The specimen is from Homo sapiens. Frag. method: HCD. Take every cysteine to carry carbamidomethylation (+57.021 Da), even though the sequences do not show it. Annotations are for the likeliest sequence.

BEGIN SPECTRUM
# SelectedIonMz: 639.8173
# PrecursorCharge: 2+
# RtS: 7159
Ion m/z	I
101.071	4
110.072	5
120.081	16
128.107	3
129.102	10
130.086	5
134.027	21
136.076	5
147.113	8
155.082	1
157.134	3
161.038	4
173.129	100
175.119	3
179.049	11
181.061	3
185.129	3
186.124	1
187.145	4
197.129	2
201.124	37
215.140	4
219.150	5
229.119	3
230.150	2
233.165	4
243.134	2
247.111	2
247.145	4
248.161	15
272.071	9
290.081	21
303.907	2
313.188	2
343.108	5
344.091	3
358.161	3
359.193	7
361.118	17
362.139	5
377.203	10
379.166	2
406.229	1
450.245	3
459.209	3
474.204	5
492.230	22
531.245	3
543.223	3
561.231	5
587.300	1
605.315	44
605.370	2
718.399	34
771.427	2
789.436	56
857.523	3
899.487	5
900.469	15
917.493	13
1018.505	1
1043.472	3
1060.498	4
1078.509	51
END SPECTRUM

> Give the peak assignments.
147.113 y(1)
248.161 y(2)
377.203 y(3)
492.230 y(4)
605.315 y(5)
718.399 y(6)
789.436 y(7)
1078.509 y(9)
201.124 b(2)
561.231 b(5)
129.102 y(1)-H2O
130.086 y(1)-NH3
230.150 y(2)-H2O
359.193 y(3)-H2O
587.300 y(5)-H2O
771.427 y(7)-H2O
900.469 y(8)-H2O
1060.498 y(9)-H2O
531.245 y(9)-NH3 2+
543.223 b(5)-H2O
173.129 a(2)
157.134 int AI-CO
185.129 int AI
229.119 int LD
290.081 int CQ[Deamidated]
358.161 int LDE
361.118 int CQ[Deamidated]A
459.209 int LDET
474.204 int LCQ[Deamidated]A

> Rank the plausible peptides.
SLCQ[Deamidated]AILDETK
Chance of being right: 0.99